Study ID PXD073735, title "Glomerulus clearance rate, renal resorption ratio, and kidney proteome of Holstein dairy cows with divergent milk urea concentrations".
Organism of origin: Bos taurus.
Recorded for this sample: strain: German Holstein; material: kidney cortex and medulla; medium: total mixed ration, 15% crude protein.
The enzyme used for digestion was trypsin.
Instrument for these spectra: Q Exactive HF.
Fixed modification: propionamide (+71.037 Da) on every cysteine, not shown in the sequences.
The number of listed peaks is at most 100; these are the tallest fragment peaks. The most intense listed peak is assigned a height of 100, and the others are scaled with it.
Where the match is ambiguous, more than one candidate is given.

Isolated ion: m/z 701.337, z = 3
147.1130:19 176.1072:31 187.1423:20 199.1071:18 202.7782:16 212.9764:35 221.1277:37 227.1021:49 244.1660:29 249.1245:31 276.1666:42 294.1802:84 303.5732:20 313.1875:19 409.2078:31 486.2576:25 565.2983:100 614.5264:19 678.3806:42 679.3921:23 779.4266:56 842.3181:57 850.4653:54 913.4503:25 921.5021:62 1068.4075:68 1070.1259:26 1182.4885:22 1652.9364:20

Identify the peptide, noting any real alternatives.
- FTDDTFDPELAATIGVDFK (0.99)

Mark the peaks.
565.2983 = y5, 294.1802 = y2, 1068.4075 = b9, 921.5021 = y9, 842.3181 = b7, 779.4266 = y7, 850.4653 = y8, 227.1021 = internal-PE, 678.3806 = y6, 221.1277 = a2, 409.2078 = y3, 249.1245 = b2, 147.1130 = y1, 199.1071 = internal-PE-28

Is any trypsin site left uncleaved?
Zero.

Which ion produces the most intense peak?
At m/z 565.2983 the ion is y5, which denotes the last 5 residues (GVDFK), charge 1+.